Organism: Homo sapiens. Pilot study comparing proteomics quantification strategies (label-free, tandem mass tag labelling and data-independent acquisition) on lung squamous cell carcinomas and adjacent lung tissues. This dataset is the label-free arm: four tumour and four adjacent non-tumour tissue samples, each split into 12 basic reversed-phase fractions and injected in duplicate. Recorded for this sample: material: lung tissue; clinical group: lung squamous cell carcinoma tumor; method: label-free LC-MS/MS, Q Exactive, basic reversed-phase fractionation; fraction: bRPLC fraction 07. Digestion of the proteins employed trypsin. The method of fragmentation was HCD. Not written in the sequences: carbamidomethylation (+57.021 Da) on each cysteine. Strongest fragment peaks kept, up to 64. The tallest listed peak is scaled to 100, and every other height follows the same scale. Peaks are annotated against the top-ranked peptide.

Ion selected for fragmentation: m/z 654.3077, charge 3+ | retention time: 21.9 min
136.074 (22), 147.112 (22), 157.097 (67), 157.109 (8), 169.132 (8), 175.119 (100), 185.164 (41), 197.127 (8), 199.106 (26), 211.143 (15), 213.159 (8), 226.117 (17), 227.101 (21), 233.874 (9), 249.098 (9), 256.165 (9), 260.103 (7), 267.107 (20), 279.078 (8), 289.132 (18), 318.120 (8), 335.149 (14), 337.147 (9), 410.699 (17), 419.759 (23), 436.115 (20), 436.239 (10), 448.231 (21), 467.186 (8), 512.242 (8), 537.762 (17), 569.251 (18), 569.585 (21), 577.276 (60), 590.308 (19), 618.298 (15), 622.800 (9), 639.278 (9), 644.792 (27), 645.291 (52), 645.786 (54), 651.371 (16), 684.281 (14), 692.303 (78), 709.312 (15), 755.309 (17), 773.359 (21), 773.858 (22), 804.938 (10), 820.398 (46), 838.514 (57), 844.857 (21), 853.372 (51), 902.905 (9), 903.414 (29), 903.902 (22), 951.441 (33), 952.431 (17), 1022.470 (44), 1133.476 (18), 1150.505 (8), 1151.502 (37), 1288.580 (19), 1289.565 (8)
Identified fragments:
157.097  b1
157.109  y1-H2O
175.119  y1
249.098  internal EH-H2O
256.165  b2
260.103  internal VC
267.107  internal EH
289.132  internal CK
318.120  y2-NH3
335.149  y2
410.699  y6++
448.231  y3
467.186  internal EHEA
569.251  y13+++
569.585  y13+++ iso1
577.276  y4
644.792  y10++
692.303  y5
709.312  y11++
773.359  y12++
773.858  y12++ iso1
820.398  y6
844.857  y13-NH3++
853.372  y13++
902.905  y14++
951.441  y7
1022.470  y8
1151.502  y9
1288.580  y10
Candidates, best first:
* (carb)-LVCKEHEAMKDELCR, 0.99
Chemical formula: C79H133N25O27S3; Share of listed intensity explained: 56%; Taxon: Homo sapiens; Observed mass: 1959.901 Da